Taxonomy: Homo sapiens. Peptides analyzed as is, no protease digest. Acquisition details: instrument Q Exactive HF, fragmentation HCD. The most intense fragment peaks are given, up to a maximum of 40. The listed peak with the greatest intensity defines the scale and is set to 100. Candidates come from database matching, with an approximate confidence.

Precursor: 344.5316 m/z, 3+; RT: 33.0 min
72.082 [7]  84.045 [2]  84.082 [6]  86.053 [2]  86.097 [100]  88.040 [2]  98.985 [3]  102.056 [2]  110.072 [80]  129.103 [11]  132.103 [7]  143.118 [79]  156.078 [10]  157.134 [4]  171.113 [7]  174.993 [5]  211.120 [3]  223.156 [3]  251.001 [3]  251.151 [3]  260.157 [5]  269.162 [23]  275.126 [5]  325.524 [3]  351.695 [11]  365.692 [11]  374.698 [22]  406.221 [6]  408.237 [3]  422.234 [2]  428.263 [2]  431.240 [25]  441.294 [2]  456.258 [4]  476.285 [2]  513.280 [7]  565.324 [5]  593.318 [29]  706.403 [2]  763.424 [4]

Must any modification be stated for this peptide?
No, none to report.

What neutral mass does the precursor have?
It is 1030.573 Da, since (m/z − 1.00728) × 3 gives that value.

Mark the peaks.
132.103 (y1 +I); 269.162 (y2 +H); 406.221 (y3 +H); 260.157 (y4²⁺ +I); 431.240 (y7²⁺ +ARD); 325.524 (y8³⁺ +L); 171.113 (b2 +GL); 513.280 (b5 +ARD); 763.424 (b7 +IH); 251.151 (y2-H2O); 422.234 (y7-H2O²⁺); 143.118 (a2); 275.126 (internal HH); 456.258 (internal LARD); 86.097 (imm(L/I)); 88.040 (imm(D)); 110.072 (imm(H))

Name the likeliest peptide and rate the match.
* GLARDIHHI (confidence 95%)